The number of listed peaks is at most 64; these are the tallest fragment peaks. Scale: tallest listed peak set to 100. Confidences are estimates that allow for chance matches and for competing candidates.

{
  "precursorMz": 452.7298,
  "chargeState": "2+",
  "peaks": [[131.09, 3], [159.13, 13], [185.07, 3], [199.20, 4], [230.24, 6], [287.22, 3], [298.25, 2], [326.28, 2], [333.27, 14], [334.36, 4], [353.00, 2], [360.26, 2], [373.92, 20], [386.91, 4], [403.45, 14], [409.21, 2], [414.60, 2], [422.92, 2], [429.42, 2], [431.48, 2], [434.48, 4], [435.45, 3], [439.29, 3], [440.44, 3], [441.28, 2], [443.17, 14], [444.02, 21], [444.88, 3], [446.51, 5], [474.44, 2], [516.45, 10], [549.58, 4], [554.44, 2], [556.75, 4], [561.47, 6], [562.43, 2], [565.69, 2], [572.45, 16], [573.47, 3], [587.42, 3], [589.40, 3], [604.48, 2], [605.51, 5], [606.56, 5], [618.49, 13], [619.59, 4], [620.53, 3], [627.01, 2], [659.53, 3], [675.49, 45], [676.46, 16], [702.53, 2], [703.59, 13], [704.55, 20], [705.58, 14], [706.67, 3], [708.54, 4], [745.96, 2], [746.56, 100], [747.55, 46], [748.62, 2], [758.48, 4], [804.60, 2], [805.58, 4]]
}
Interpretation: SAAGGLDWK
Est. probability: 99%
Other possibilities: none
Theoretical neutral mass: 903.4450 Da
Explained intensity: 61%
Protein: Uncharacterized protein (SELMODRAFT_233415, D8S8T4)
Location: 20-28
Species: Selaginella moellendorffii
Annotation:
746.56  y7
747.55  y7 M+1
675.49  y6
444.02  parent-H2O++
373.92  y7++
572.45  b7
676.46  y6 M+1
333.27  y2
618.49  y5
230.24  b3
561.47  y4
619.59  y5 M+1
758.48  b8
287.22  b4
573.47  b7 M+1
439.29  b6-H2O
326.28  b5-H2O
562.43  y4 M+1
554.44  b7-H2O
429.42  a6

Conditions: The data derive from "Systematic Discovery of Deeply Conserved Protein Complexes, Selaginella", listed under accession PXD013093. In terms of species, the sample is from Selaginella moellendorffii. Protein cleavage by trypsin. The instrument used was Orbitrap Fusion Lumos. Fragment tolerance: 0.5 m/z.